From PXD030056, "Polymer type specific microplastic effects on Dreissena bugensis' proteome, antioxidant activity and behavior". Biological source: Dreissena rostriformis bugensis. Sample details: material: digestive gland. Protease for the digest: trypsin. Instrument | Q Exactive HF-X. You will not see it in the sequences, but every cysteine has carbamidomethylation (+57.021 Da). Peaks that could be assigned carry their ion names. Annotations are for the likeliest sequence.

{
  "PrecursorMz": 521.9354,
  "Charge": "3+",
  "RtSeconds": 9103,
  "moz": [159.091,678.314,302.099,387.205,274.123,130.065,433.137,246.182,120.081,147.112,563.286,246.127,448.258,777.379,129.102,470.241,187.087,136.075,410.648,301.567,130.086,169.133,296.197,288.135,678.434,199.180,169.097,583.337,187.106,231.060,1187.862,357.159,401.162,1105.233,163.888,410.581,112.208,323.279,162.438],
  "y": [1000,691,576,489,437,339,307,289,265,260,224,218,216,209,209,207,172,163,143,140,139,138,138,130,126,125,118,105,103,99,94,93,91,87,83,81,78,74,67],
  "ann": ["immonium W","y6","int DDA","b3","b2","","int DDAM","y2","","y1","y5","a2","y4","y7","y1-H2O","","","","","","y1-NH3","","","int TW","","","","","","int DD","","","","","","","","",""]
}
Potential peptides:
1. LCLITWVDDAMVK - almost certain, 99%
Modifications: only the fixed ones
Molecular formula: C70H114N16O20S2
Calculated monoisotopic mass: 1562.7837 Da
Precursor error: +0.4 ppm
Matched intensity: 64%
Protein: ADF-H domain-containing protein (DPMN_051335, A0A9D4CIT1)
Protein positions: 85-97
Observed mass: 1562.784 Da
Residues whose order the peaks leave open: L1-C2, I4-W6, A10-M11